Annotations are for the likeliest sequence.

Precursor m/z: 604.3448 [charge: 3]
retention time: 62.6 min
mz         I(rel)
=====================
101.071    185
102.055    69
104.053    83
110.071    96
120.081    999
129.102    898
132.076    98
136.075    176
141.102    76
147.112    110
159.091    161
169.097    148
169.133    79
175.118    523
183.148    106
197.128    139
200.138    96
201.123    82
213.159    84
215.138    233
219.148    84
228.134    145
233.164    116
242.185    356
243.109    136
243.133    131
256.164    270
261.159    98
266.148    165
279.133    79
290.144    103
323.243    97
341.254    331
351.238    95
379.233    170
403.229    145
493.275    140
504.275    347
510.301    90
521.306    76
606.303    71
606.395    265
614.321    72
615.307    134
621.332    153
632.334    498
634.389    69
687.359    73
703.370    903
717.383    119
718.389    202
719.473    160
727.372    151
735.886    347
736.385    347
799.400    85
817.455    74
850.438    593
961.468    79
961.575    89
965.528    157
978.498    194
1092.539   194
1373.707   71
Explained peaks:
- y(1), 175.118
- y(2), 290.144
- y(3), 403.229
- y(4), 504.275
- y(5), 632.334
- y(6), 703.370
- y(7), 850.438
- y(8), 978.498
- y(9), 1092.539
- y(12), 1373.707
- y(12)(2+), 687.359
- y(13)(2+), 735.886
- b(2), 242.185
- b(3), 341.254
- b(6), 606.395
- b(7), 719.473
- b(9), 961.575
- y(5)-H2O, 614.321
- y(5)-NH3, 615.307
- y(8)-NH3, 961.468
- y(13)-NH3(2+), 727.372
- b(3)-H2O, 323.243
- b(7)-H2O(2+), 351.238
- internal PA-CO, 141.102
- internal PA, 169.097
- internal VP-CO, 169.133
- internal VP, 197.128
- internal IN-CO, 200.138
- internal TL, 215.138
- internal IN, 228.134
- internal NQ, 243.109
- internal PPA, 266.148
- internal PPAI, 379.233
- internal PPAIN, 493.275
- internal PPAINQ, 621.332
- imm. Q, 101.071
- imm. F, 120.081
- y(13)(2+) 13C, 736.385
Candidate peptides:
1) LKVPPAINQFAQTLDR [high]
Modifications: none | Formula: C82H135N23O23 | Calculated monoisotopic mass: 1810.0101 Da | Intensity explained: 71% | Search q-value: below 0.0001 | Residues whose order the peaks leave open: L1-K2, P5-A6

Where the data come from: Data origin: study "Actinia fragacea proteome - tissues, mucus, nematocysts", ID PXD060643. Organism of origin: Actinia fragacea. Recorded for this sample: material: nematocysts; extract: SDT buffer protein extract, trypsin digest. The peptides come from proteins digested with trypsin. Spectrometer: Q Exactive HF.